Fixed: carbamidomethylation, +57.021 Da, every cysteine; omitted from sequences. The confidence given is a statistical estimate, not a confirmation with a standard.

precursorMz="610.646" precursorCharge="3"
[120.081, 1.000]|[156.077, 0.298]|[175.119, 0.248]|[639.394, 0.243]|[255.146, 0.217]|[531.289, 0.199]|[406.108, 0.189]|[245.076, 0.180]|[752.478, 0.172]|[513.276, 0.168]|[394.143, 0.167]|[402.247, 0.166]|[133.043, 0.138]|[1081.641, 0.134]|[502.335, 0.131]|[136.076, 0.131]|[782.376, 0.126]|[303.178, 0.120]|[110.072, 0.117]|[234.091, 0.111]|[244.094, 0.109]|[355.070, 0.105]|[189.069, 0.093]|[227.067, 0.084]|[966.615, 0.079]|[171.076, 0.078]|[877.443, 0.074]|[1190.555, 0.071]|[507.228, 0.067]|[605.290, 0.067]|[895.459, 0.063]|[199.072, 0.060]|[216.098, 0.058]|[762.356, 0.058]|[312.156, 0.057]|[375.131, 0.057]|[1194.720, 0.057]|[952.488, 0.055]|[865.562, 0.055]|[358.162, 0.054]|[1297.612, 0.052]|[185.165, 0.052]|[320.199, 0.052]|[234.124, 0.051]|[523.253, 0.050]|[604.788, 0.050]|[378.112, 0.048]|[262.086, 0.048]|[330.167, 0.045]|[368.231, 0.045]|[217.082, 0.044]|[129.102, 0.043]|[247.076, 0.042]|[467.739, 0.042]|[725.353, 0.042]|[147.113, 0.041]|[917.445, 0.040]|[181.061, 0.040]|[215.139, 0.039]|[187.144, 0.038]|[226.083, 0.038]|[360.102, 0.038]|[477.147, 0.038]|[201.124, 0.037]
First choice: CTNEMLDTLLHTLIR
Posterior probability: 99%
Other candidates: none found
Modified residues: only the fixed ones
Formula: C77H132N22O25S2
Intensity explained: 27%
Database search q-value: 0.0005
Interpreted peaks: {"H immonium": 110.072, "a1": 133.043, "y1": 175.119, "a2": 234.091, "b2": 262.086, "LDT-18 internal": 312.156, "y5^2+": 320.199, "LDT internal": 330.167, "y6-17^2+": 368.231, "NEM internal": 375.131, "y4": 502.335, "y5": 639.394, "y6": 752.478, "y7": 865.562, "y8": 966.615, "y9": 1081.641, "y10": 1194.720}

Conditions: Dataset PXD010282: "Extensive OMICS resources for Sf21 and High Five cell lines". The study covers Spodoptera frugiperda and Trichoplusia ni. Conditions of this sample: strain: Sf21; material: cells; extract: tryptic peptides, high pH reversed-phase prefractionated; method: MaxQuant Andromeda peak list, HCD FTMS. Proteins were proteolysed with trypsin. Fragments with a clear isotope pattern were recalculated as singly charged ions.